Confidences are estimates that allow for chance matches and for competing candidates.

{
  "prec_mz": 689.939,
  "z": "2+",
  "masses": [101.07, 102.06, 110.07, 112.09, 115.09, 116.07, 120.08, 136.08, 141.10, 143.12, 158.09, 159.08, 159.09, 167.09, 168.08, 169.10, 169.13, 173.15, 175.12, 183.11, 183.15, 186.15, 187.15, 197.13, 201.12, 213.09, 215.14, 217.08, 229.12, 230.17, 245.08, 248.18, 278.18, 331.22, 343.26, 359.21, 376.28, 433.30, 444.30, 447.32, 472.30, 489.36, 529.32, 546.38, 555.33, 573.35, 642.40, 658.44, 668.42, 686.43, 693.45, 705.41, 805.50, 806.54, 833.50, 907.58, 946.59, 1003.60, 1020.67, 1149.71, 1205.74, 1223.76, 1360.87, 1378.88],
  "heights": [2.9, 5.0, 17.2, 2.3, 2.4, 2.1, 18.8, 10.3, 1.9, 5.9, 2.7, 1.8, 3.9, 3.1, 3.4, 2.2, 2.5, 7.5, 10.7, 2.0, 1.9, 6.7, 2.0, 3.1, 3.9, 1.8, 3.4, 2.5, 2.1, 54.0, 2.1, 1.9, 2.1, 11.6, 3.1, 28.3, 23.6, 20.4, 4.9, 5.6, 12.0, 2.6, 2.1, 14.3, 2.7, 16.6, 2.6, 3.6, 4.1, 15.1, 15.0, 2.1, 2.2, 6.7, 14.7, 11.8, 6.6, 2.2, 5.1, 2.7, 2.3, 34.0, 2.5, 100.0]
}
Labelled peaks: {"102.06": "E immonium", "120.08": "F immonium", "187.15": "int. IT-CO", "197.13": "int. IT-H2O", "215.14": "int. IT", "230.17": "tag ion", "331.22": "a1", "359.21": "b1", "376.28": "y1", "433.30": "y2", "444.30": "a2", "472.30": "b2", "546.38": "y3", "555.33": "b3-H2O", "573.35": "b3", "658.44": "a4", "668.42": "b4-H2O", "686.43": "b4", "693.45": "y4", "805.50": "a5", "806.54": "y5", "833.50": "b5", "907.58": "y6", "946.59": "b6", "1003.60": "b7", "1020.67": "y7", "1378.88": "precursor"}
Assignment: [TMT6plex]-EITLFLGK[TMT6plex] [99%]
Mods: a TMT 6/10/11-plex tag on the N-terminus and a TMT 6/10/11-plex tag on K8
Chemical formula: C60[13C]8H113N11[15N]2O16
Monoisotopic mass: 1377.8637 Da
Explained intensity: 71%
Backbone bonds with an ion: 7 of 7
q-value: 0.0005
Protein: MBL fold metallo-hydrolase (H16_B1545, Q0K0Z2)
Species: Cupriavidus necator

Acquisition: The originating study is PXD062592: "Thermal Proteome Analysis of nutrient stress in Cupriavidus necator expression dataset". Organism: Cupriavidus necator H16. Experimental condition: strain: H16; material: cells. Digestion protease: trypsin. The measurements were made on Q Exactive. The software merged each recognised isotope cluster into one peak at charge 1.